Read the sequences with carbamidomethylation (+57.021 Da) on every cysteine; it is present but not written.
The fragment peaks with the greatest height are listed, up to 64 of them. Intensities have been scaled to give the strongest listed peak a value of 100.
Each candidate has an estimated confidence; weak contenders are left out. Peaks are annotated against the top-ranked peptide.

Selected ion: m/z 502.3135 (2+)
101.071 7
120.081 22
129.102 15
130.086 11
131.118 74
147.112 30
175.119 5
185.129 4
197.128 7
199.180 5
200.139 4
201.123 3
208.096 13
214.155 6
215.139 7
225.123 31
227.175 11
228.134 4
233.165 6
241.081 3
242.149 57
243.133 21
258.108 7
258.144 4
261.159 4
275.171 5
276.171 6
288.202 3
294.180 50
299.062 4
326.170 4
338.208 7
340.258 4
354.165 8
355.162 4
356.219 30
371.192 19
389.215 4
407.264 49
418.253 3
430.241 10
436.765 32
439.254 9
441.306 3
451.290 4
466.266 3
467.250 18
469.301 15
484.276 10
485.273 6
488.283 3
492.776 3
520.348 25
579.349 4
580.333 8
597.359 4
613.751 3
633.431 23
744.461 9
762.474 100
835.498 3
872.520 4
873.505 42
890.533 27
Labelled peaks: 762.474 y6+, 242.149 b2+, 294.180 y2+, 407.264 y3+, 873.505 y7-NH3+, 436.765 y7-H2O++, 225.123 b2-NH3+, 356.219 internal EII, 147.112 y1+, 890.533 y7+, 520.348 y4+, 633.431 y5+, 120.081 imm(F), 243.133 internal EI, 371.192 b3+, 467.250 b4-NH3+, 129.102 y1-H2O+, 469.301 internal EIIL, 130.086 y1-NH3+, 227.175 internal II, 484.276 b4+, 744.461 y6-H2O+, 354.165 b3-NH3+, 580.333 b5-NH3+, 215.139 internal EI-CO, 338.208 internal EII-H2O, 101.071 imm(Q), 258.108 internal QE, 276.171 y2-H2O+, 214.155 a2+, 233.165 internal LF-CO, 199.180 internal II-CO, 597.359 b5+, 340.258 internal IIL, 579.349 b5-H2O+, 261.159 internal LF, 872.520 y7-H2O+, 466.266 b4-H2O+
Proposed peptide: LQEIILFK
Match probability: 99%
Modifications: none | Chemical formula: C49H82N10O12 | Monoisotopic mass: 1002.6114 Da | Matched intensity: 79% | Bonds covered: 7 of 7 | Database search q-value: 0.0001 | Measured neutral mass: 1002.612 Da | Residues the ladder does not order: none

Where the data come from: Taxon: Marchantia polymorpha. Sample details: run type: fraction series; material: thallus with rhizoids; pooled conditions: Tak-1, Tak-2, Mpfer-1, Mpmri-1; extract: strong cation exchange fractionation; fraction: SCX fraction 7. Digested with trypsin. MS2 spectra: HCD, acquired on Q Exactive Plus.